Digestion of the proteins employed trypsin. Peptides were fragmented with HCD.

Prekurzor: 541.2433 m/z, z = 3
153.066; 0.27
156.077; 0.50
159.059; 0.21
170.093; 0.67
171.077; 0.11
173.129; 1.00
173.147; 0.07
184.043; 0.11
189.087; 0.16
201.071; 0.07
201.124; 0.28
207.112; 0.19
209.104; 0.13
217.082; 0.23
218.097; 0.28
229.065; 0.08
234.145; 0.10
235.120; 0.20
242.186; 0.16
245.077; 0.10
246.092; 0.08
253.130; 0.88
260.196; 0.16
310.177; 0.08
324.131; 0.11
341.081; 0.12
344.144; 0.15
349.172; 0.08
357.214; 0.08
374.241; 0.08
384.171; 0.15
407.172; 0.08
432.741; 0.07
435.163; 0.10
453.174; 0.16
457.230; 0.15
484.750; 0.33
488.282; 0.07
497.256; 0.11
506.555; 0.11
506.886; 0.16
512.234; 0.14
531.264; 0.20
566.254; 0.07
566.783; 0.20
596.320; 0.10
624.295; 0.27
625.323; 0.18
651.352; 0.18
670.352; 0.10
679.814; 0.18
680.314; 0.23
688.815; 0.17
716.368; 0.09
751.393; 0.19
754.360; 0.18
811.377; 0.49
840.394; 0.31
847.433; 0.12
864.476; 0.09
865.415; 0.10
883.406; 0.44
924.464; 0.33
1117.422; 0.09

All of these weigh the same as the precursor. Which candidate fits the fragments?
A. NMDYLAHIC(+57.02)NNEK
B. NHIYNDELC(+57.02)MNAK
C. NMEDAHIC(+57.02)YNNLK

Pick C, NMEDAHIC(+57.02)YNNLK. b and y ions matched: 2 for A, 0 for B and 11 for C.

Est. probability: 0.99
Ions assigned: {"260.196": "y2 +LK", "374.241": "y3 +N", "488.282": "y4 +N", "651.352": "y5 +Y", "811.377": "y6 +C(+57.02)", "924.464": "y7 +I", "531.264": "y8(2+) +H", "566.783": "y9(2+) +A", "624.295": "y10(2+) +D", "688.815": "y11(2+) +E", "246.092": "b2 +NM", "242.186": "y2-H2O", "357.214": "y3-NH3", "679.814": "y11-H2O(2+)", "680.314": "y11-NH3(2+)", "229.065": "b2-NH3", "1117.422": "b9-NH3", "218.097": "a2", "324.131": "int. DAH", "453.174": "int. EDAH"}